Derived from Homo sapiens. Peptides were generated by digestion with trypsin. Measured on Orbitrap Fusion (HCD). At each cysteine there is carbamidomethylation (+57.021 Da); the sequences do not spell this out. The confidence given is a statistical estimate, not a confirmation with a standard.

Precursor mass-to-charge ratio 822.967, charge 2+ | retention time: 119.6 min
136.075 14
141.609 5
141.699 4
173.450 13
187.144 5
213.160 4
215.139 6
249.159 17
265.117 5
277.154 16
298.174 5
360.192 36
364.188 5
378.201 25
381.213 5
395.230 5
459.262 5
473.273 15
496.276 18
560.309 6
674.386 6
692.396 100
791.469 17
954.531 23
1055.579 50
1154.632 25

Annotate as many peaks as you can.
395.23 → y3 +TFK
496.28 → y4 +T
692.40 → y6 +PV
791.47 → y7 +V
954.53 → y8 +Y
1055.58 → y9 +T
1154.63 → y10 +V
277.15 → b2 +LY
378.20 → b3 +T
674.39 → y6-H2O
360.19 → b3-H2O
473.27 → b4-H2O
249.16 → a2
187.14 → int. TL-CO
213.16 → int. LV
215.14 → int. TL
265.12 → int. YT
298.17 → int. PVT
364.19 → int. VTY
459.26 → int. YVPV
136.08 → imm. Y

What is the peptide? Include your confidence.
LYTLVTYVPVTTFK
Probability: 0.99

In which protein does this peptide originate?
Large ribosomal subunit protein eL31 (RPL31, P62899), residues 102 to 115.

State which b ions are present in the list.
b2 and b3.

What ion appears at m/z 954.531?
The signal at m/z 954.531 is annotated y8: the last 8 residues (YVPVTTFK), charge 1+.

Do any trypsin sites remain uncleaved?
Missed cleavages: none.